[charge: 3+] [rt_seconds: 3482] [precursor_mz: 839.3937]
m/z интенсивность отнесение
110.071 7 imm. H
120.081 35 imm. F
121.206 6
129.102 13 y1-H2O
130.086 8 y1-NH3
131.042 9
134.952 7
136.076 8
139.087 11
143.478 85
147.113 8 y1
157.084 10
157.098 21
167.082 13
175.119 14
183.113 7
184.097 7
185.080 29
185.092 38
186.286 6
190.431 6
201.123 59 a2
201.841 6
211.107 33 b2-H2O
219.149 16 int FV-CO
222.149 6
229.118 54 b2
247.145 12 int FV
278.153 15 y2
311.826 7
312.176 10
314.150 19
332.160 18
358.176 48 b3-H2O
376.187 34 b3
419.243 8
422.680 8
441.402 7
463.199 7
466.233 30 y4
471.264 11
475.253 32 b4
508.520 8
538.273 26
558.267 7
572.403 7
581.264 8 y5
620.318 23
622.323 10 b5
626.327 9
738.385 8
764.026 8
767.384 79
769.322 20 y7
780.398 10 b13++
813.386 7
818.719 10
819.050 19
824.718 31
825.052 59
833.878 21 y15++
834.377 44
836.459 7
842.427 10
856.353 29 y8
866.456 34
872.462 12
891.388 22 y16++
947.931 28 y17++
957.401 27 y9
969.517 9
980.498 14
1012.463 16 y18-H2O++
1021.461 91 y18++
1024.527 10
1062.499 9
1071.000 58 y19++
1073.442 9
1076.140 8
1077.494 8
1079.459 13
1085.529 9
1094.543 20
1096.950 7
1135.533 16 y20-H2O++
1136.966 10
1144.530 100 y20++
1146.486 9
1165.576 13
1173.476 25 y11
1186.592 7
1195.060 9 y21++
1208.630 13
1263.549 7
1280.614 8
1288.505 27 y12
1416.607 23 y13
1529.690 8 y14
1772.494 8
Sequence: (+26)-TTFVFLDHLKDTDTSGMDSTMK
Posterior probability: 0.70

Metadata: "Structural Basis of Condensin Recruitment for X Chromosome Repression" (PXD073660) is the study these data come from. The biological material was derived from Caenorhabditis elegans. Sample conditions: treatment: BS3 cross-linking; dose: 0.5 mM BS3; extract: in-gel trypsin digest of cross-linked bands. Digestion protease: trypsin. Measurements were performed with Orbitrap Ascend as the instrument.